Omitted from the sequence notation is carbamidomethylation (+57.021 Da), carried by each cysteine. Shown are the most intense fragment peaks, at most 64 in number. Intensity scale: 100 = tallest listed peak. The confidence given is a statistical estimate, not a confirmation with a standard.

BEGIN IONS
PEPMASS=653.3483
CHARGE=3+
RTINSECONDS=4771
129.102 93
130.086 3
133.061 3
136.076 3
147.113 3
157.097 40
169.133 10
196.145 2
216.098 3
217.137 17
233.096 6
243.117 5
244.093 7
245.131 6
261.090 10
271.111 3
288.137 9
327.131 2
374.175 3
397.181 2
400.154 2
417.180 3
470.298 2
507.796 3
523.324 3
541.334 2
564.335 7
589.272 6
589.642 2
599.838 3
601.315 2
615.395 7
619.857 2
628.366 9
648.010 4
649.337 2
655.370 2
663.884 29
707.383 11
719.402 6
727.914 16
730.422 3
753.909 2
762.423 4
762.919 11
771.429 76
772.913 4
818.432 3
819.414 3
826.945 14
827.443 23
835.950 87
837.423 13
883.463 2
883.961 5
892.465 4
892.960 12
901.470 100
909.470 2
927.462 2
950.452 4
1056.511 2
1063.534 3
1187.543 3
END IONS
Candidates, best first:
1) (+43.01)-IMESQAQLQRDLQRAK | 85%
Modifications: carbamylation on the N-terminus
Error: +3.4 ppm
Bonds covered: 11 of 15
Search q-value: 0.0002
Protein's organism: Trichoplusia ni
Interpreted peaks:
901.470 → y15(2+)
129.102 → a1
835.950 → y14(2+)
771.429 → y13(2+)
157.097 → b1
663.884 → y11(2+)
827.443 → y14-NH3(2+)
727.914 → y12(2+)
826.945 → y14-H2O(2+)
892.960 → y15-NH3(2+)
762.919 → y13-NH3(2+)
261.090 → internal-ME
288.137 → b2
628.366 → y10(2+)
615.395 → y5
564.335 → y9(2+)
719.402 → y12-NH3(2+)
233.096 → internal-ME-CO
892.465 → y15-H2O(2+)
762.423 → y13-H2O(2+)
507.796 → y8(2+)
147.113 → y1
216.098 → internal-SQ
730.422 → y6
417.180 → b3
130.086 → y1-NH3
655.370 → y11-NH3(2+)
619.857 → y10-NH3(2+)
601.315 → y15(3+)

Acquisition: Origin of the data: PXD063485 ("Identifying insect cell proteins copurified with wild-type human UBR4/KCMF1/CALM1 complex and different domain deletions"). Sample from Trichoplusia ni. The sample: strain: High Five cells; material: purified recombinant human UBR4/KCMF1/CALM1 complex with copurified insect proteins; extract: HisTrap affinity and size-exclusion purification. The protein sample was treated with trypsin for digestion. The peptide ions were fragmented by HCD; the mass spectrometer was Orbitrap Exploris 480.